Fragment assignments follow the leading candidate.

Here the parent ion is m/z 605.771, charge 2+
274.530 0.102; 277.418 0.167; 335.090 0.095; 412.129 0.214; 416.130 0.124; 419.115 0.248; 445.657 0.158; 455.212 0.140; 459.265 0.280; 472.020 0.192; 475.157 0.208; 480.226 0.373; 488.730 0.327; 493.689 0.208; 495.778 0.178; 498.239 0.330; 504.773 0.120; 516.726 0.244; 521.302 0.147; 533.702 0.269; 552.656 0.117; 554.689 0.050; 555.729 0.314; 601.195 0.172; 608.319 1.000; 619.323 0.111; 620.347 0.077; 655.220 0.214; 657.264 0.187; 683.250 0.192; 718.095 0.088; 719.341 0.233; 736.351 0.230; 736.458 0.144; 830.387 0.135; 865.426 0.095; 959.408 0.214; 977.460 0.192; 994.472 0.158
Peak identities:
521.302	y5
608.319	y6
865.426	y8
994.472	y9
977.460	y9-NH3
488.730	y9-H2O 2+
First choice: SEEEQSSSSLK
Estimated confidence: strong, 90%
Modifications: none
Formula: C47H79N13O24
Calculated monoisotopic mass: 1209.5361 Da
Intensity explained: 24%
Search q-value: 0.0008
Measured neutral mass: 1209.527 Da

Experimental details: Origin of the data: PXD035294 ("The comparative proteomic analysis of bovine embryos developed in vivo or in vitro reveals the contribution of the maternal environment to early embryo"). Sample source (organism): Bos taurus. Recorded for this sample: material: pool of 4 embryos; time: 4-6 cell stage. Digestion: trypsin. Source instrument: timsTOF.